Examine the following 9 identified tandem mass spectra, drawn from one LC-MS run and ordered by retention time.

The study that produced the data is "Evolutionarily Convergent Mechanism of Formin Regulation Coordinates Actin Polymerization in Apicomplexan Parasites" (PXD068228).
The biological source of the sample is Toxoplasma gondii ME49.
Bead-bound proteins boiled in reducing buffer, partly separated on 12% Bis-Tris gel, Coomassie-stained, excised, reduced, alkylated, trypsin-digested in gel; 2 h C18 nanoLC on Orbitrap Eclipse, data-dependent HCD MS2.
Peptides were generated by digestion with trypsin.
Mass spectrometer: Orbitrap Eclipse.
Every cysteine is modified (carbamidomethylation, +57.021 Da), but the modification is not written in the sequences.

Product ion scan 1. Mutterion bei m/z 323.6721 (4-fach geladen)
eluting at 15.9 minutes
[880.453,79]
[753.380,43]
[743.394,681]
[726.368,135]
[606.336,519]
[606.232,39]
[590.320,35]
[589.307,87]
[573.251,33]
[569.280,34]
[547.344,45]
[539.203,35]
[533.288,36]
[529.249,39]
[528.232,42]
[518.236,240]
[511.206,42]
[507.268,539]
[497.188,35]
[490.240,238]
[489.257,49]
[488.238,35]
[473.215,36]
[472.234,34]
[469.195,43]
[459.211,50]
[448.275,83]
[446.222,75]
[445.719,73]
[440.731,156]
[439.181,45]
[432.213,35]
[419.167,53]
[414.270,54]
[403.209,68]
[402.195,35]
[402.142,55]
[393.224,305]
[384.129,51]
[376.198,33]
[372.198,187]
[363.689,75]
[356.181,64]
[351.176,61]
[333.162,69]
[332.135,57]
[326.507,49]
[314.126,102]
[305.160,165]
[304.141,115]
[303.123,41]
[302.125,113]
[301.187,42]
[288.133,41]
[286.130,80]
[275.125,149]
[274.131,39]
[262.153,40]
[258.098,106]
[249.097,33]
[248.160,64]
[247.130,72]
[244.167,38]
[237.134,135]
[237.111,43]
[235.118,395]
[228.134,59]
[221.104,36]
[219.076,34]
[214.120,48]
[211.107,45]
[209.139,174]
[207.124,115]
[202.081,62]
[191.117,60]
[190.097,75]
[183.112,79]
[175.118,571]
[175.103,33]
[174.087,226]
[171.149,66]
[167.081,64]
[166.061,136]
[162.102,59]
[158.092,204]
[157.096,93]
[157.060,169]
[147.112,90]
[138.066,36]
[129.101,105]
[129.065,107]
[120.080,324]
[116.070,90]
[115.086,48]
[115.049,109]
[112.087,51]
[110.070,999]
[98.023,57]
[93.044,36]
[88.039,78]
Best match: LNSPHHVNAFR - 0.99
Monoisotopic mass: 1290.6582 Da; Explained intensity: 63%
Peak identities: y1 at 175.118, y3 at 393.224, y4 at 507.268, y5 at 606.336, y6 at 743.394, y6^2 at 372.198, y7 at 880.453, y7^2 at 440.731, y8^2 at 489.257, y8^3 at 326.507, b2 at 228.134, y1-17 at 158.092, y2-17 at 305.160, y3-17 at 376.198, y4-17 at 490.240, y5-17 at 589.307, y6-17 at 726.368, y6-17^2 at 363.689, y7-17^2 at 432.213, b2-17 at 211.107, int(NS-28) at 174.087, int(NS) at 202.081, int(PH-28) at 207.124, int(HV-28) at 209.139, int(VN) at 214.120, int(PH) at 235.118, int(HV) at 237.134, int(HH-28) at 247.130, int(HH) at 275.125, int(HVN) at 351.176, int(SPHH) at 459.211, int(HHVN) at 488.238, imm(H) at 110.070, imm(R-17) at 112.087, imm(F) at 120.080

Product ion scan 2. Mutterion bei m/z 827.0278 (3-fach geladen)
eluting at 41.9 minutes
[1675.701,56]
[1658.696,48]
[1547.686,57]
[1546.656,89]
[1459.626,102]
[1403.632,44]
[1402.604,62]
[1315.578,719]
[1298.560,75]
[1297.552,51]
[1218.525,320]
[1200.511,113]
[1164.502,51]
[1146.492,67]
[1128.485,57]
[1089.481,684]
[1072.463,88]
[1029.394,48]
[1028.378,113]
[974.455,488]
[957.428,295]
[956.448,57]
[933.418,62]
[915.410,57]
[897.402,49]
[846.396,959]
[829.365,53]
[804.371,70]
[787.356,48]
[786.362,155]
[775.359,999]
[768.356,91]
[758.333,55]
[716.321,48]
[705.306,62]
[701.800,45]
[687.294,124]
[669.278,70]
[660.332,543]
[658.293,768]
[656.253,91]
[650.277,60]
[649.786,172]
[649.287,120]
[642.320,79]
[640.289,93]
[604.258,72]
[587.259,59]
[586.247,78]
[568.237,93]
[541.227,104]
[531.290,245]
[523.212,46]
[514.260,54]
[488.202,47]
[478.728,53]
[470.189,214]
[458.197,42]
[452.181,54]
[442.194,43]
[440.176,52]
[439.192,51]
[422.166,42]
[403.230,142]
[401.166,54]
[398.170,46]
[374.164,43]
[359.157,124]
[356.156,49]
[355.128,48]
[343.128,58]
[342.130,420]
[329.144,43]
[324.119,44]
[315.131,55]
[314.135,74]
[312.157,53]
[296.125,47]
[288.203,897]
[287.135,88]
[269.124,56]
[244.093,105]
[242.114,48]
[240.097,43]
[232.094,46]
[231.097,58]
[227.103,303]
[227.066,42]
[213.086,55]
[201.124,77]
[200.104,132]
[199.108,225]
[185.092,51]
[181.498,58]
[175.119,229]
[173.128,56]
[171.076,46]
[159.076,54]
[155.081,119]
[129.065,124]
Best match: GAASSTETVESGSPEDQADEQDLR - 0.99
Monoisotopic mass: 2478.0630 Da; Explained intensity: 85%
Peak identities: y1 at 175.119, y2 at 288.203, y3 at 403.230, y4 at 531.290, y5 at 660.332, y6 at 775.359, y7 at 846.396, y8 at 974.455, y9 at 1089.481, y10 at 1218.525, y11 at 1315.578, y11^2 at 658.293, y12 at 1402.604, y13 at 1459.626, y14 at 1546.656, y15 at 1675.701, b2 at 129.065, b3 at 200.104, b4 at 287.135, b5 at 374.164, b7 at 604.258, b8 at 705.306, b9 at 804.371, b10 at 933.418, b13 at 1164.502, y4-17 at 514.260, y5-18 at 642.320, y6-17 at 758.333, y7-17 at 829.365, y8-18 at 956.448, y8-17 at 957.428, y8-18^2 at 478.728, y9-17 at 1072.463, y10-18 at 1200.511, y11-17 at 1298.560, y11-18^2 at 649.287, b4-18 at 269.124, b5-18 at 356.156, b7-18 at 586.247, b8-18 at 687.294, b9-18 at 786.362, b10-18 at 915.410, b13-18 at 1146.492, int(AS) at 159.076, int(TV-28) at 173.128, int(SP) at 185.092, int(PE-28) at 199.108, int(TV) at 201.124, int(TE-18) at 213.086, int(PE) at 227.103, int(TE) at 231.097, int(SGS) at 232.094, int(GSP) at 242.114, int(DQ) at 244.093, int(SPE-18) at 296.125, int(SPE) at 314.135, int(DQA) at 315.131, int(PED-18) at 324.119, int(SGSP) at 329.144, int(PED) at 342.130, int(PEDQ) at 470.189, int(PEDQA) at 541.227, int(PEDQAD) at 656.253, y11-18^2 13C at 649.786

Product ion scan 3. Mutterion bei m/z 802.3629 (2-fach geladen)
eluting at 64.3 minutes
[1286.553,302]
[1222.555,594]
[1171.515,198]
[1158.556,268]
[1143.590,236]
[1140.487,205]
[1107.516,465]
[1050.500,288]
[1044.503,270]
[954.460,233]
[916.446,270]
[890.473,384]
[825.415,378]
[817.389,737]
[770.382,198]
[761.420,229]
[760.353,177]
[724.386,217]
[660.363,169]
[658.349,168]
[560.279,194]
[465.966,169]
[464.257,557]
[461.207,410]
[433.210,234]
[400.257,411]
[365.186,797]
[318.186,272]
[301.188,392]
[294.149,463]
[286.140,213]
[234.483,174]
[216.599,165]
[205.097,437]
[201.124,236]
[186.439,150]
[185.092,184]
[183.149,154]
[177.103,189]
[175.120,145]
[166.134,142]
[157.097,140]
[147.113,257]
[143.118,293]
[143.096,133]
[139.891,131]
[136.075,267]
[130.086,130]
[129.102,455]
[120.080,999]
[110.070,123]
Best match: FGLDGCETM(ox)IVAM(ox)K - 0.99
Monoisotopic mass: 1602.7092 Da; Explained intensity: 62%
Peak identities: y1 at 147.113, y2 at 294.149, y3 at 365.186, y4 at 464.257, y6 at 724.386, y7 at 825.415, y8 at 954.460, y10 at 1171.515, y11 at 1286.553, b2 at 205.097, b3 at 318.186, b4 at 433.210, b10 at 1140.487, y1-18 at 129.102, y1-17 at 130.086, y3-64 at 301.188, y4-64 at 400.257, y7-64 at 761.420, y8-64 at 890.473, y9-64 at 1050.500, y10-64 at 1107.516, y11-64 at 1222.555, a2 at 177.103, int(GLD) at 286.140, imm(F) at 120.080

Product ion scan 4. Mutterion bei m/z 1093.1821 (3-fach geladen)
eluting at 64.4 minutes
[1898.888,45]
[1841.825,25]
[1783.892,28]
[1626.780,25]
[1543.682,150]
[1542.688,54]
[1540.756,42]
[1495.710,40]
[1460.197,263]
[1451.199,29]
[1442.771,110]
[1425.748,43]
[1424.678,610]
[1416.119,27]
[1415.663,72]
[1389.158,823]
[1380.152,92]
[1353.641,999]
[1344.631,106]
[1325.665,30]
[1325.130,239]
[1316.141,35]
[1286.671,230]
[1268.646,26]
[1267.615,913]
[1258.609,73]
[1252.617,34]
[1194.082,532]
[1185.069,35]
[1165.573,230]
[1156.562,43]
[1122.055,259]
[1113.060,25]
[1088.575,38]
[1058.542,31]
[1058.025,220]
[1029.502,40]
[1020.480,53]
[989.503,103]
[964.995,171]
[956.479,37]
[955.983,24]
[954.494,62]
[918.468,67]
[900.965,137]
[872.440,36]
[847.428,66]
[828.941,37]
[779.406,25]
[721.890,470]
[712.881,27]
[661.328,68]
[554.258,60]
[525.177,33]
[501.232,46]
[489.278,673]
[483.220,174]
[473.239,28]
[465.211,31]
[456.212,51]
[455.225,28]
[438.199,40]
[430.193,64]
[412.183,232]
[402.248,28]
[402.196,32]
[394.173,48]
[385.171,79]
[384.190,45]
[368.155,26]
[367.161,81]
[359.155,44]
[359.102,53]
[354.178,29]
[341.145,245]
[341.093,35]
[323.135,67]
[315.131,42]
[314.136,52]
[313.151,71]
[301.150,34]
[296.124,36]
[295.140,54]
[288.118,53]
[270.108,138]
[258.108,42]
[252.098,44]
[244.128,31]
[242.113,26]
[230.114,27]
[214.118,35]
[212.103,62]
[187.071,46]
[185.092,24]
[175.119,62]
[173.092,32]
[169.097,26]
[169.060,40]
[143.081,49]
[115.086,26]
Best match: EGTAAAAGDFGSGAGEQGSVDRPTVAASVGDSGLGR - 0.99
Monoisotopic mass: 3276.5243 Da; Explained intensity: 85%
Peak identities: y1 at 175.119, y4 at 402.248, y5 at 489.278, y7 at 661.328, y9 at 847.428, y10 at 918.468, y11 at 989.503, y12 at 1088.575, y14 at 1286.671, y15 at 1442.771, y15^2 at 721.890, y16^2 at 779.406, y17^2 at 828.941, y19^2 at 900.965, y20^2 at 964.995, y22^2 at 1058.025, y24^2 at 1122.055, y25^2 at 1165.573, y26^2 at 1194.082, y27^2 at 1267.615, y28^2 at 1325.130, y29^2 at 1353.641, y30^2 at 1389.158, y31^2 at 1424.678, y32^2 at 1460.197, y33^2 at 1495.710, b2 at 187.071, b3 at 288.118, b4 at 359.155, b5 at 430.193, b6 at 501.232, y15-17 at 1425.748, y15-18^2 at 712.881, y19-17 at 1783.892, y20-18^2 at 955.983, y20-17^2 at 956.479, y24-18^2 at 1113.060, y25-18^2 at 1156.562, y26-18^2 at 1185.069, y27-18^2 at 1258.609, y29-18^2 at 1344.631, y30-18^2 at 1380.152, y31-18^2 at 1415.663, y32-18^2 at 1451.199, b2-18 at 169.060, b3-18 at 270.108, b4-18 at 341.145, b5-18 at 412.183, b6-18 at 483.220, b7-18 at 554.258, a5 at 402.196, a6 at 473.239, int(AA-28) at 115.086, int(AA) at 143.081, int(TA) at 173.092, int(GTA-18) at 212.103, int(AAA) at 214.118, int(GTA) at 230.114, int(TAA) at 244.128, int(EQ) at 258.108, int(GTAA) at 301.150, int(GEQ) at 315.131

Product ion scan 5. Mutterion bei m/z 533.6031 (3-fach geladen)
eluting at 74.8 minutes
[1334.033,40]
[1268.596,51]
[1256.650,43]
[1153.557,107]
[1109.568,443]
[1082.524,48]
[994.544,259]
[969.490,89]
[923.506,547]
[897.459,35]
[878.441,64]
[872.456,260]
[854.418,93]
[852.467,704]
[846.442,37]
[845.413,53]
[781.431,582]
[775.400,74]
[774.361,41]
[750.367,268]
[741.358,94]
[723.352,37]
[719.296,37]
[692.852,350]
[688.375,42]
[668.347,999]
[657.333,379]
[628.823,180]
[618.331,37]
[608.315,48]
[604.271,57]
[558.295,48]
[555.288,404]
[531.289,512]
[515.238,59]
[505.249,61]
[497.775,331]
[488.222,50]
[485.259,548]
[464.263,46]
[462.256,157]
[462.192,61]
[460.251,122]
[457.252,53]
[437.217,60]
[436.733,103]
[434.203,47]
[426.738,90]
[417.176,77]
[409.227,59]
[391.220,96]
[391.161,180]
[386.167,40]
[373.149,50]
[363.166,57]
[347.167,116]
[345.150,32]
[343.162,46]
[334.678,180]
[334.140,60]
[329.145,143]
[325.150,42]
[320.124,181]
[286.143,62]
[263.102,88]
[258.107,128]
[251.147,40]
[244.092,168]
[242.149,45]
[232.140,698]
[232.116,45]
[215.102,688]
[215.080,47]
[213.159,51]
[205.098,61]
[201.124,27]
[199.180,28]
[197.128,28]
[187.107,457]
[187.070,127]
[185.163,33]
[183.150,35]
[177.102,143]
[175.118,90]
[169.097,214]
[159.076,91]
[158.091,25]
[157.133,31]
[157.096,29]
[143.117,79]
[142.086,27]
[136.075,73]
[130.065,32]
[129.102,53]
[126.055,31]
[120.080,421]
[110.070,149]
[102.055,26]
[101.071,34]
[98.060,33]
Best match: VDAGFDAAALHALDGR - 0.99
Monoisotopic mass: 1597.7849 Da; Explained intensity: 75%
Peak identities: y1 at 175.118, y2 at 232.140, y3 at 347.167, y4 at 460.251, y5 at 531.289, y6 at 668.347, y6^2 at 334.678, y7 at 781.431, y7^2 at 391.220, y8 at 852.467, y8^2 at 426.738, y9 at 923.506, y9^2 at 462.256, y10 at 994.544, y10^2 at 497.775, y11 at 1109.568, y11^2 at 555.288, y12^2 at 628.823, y13^2 at 657.333, y14^2 at 692.852, y15^2 at 750.367, b2 at 215.102, b3 at 286.143, b4 at 343.162, y1-17 at 158.091, y15-18^2 at 741.358, b4-18 at 325.150, a2 at 187.107, int(DA-28) at 159.076, int(GF-28) at 177.102, int(DA) at 187.070, int(GF) at 205.098, int(DAG) at 244.092, int(DAA) at 258.107, int(FD) at 263.102, int(GFD) at 320.124, int(DAAA) at 329.145, int(FDA) at 334.140, int(DAGF) at 391.161, int(HALD) at 437.217, imm(H) at 110.070, imm(F) at 120.080

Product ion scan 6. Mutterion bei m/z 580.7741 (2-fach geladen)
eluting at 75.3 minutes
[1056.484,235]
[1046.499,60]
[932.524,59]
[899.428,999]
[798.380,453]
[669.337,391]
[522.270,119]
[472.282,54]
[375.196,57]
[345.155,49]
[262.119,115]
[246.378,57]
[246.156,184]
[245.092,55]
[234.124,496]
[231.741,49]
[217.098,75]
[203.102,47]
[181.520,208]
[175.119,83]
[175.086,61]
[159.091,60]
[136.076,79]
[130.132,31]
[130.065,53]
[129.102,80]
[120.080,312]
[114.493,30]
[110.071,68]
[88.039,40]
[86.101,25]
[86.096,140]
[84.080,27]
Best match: NFTEFFEAR - 0.99
Monoisotopic mass: 1159.5298 Da; Explained intensity: 70%
Peak identities: y1 at 175.119, y2 at 246.156, y3 at 375.196, y4 at 522.270, y5 at 669.337, y6 at 798.380, y7 at 899.428, y8 at 1046.499, b2 at 262.119, b2-17 at 245.092, b3-18 at 345.155, a2 at 234.124, imm(F) at 120.080

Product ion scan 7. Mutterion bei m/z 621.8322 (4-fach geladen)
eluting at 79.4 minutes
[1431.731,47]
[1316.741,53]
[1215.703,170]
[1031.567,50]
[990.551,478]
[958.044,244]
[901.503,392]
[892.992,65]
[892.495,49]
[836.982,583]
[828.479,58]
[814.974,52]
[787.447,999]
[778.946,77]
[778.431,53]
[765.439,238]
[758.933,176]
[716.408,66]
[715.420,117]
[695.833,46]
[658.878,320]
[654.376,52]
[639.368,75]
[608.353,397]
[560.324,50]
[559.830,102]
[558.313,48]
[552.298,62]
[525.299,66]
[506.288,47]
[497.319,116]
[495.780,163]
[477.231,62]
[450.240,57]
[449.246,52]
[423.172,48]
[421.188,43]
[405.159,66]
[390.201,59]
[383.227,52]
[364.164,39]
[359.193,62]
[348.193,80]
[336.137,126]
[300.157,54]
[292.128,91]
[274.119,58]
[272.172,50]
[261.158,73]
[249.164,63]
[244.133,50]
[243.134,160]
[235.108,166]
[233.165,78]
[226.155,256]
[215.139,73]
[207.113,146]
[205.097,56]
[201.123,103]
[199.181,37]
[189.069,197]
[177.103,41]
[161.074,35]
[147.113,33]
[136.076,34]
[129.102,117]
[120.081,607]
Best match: MGFSFLEVGSITPKPQPGNPKPR - 0.99
Monoisotopic mass: 2483.2995 Da; Explained intensity: 86%
Peak identities: y2 at 272.172, y4 at 497.319, y4^2 at 249.164, y7 at 765.439, y7^2 at 383.227, y9 at 990.551, y9^2 at 495.780, y10^2 at 559.830, y11 at 1215.703, y11^2 at 608.353, y12 at 1316.741, y12^2 at 658.878, y13^2 at 715.420, y14^2 at 758.933, y14^3 at 506.288, y15^2 at 787.447, y15^3 at 525.299, y16^2 at 836.982, y17^2 at 901.503, y18^2 at 958.044, y19^2 at 1031.567, b2 at 189.069, b3 at 336.137, b4 at 423.172, y15-18^2 at 778.431, y17-18^2 at 892.495, y17-17^2 at 892.992, b4-18 at 405.159, a2 at 161.074, int(GF-28) at 177.103, int(SI) at 201.123, int(GF) at 205.097, int(FS-28) at 207.113, int(IT) at 215.139, int(PK) at 226.155, int(FL-28) at 233.165, int(FS) at 235.108, int(LE) at 243.134, int(FL) at 261.158, int(GFS-18) at 274.119, int(GFS) at 292.128, int(SFL) at 348.193, int(GSIT) at 359.193, int(FLE) at 390.201, imm(F) at 120.081

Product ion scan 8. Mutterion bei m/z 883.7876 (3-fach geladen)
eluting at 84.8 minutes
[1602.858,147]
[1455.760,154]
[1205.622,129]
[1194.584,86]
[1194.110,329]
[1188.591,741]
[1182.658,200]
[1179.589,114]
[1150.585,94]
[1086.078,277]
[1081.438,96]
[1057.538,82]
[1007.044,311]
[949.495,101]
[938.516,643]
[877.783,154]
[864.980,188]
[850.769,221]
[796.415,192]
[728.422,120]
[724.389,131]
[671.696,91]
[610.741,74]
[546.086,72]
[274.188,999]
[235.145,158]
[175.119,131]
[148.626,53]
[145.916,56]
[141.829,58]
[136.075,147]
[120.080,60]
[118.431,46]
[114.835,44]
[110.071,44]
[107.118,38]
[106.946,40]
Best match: VYSEGTHFCIPLVERPVIYDVR - 0.90
Monoisotopic mass: 2648.3421 Da; Explained intensity: 74%
Peak identities: y1 at 175.119, y2 at 274.188, y12^2 at 728.422, y14^2 at 864.980, y15^2 at 938.516, y16^2 at 1007.044, y18^2 at 1086.078, y20^2 at 1194.110, y20^3 at 796.415, y21^3 at 850.769, b9 at 1081.438, b20^2 at 1188.591, b20-18^2 at 1179.589, a2 at 235.145, precursor-18^3 at 877.783, imm(H) at 110.071, imm(F) at 120.080, imm(Y) at 136.075

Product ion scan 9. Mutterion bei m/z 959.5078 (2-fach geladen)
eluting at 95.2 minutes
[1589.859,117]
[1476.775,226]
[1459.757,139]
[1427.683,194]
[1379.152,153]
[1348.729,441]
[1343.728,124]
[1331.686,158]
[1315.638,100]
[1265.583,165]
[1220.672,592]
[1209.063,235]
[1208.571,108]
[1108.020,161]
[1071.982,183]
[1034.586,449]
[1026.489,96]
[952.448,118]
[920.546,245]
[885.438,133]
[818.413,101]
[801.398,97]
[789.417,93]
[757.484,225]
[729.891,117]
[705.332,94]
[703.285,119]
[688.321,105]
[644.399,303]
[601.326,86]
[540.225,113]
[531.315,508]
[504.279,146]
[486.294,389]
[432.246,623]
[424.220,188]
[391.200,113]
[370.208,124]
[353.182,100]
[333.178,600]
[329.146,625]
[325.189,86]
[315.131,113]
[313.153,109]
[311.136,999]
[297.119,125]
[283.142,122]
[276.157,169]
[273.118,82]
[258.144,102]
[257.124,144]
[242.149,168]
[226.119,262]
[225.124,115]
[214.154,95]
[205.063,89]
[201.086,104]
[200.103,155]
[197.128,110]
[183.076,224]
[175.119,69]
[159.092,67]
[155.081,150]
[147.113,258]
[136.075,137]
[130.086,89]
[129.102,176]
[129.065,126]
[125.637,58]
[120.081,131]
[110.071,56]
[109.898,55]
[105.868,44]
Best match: EAQLQQWNYLLVVGEK - 0.99
Monoisotopic mass: 1916.9996 Da; Explained intensity: 63%
Peak identities: y1 at 147.113, y2 at 276.157, y3 at 333.178, y4 at 432.246, y5 at 531.315, y6 at 644.399, y7 at 757.484, y8 at 920.546, y9 at 1034.586, y10 at 1220.672, y11 at 1348.729, y12 at 1476.775, y13 at 1589.859, b2 at 201.086, b3 at 329.146, y1-18 at 129.102, y1-17 at 130.086, y2-18 at 258.144, y12-17 at 1459.757, y12-18^2 at 729.891, b2-18 at 183.076, b3-18 at 311.136, b4-18 at 424.220, int(AQ) at 200.103, int(QL-28) at 214.154, int(QL) at 242.149, int(QQ) at 257.124, int(QLQ) at 370.208, int(NYL) at 391.200, int(NYLL) at 504.279, imm(Y) at 136.075, imm(W) at 159.092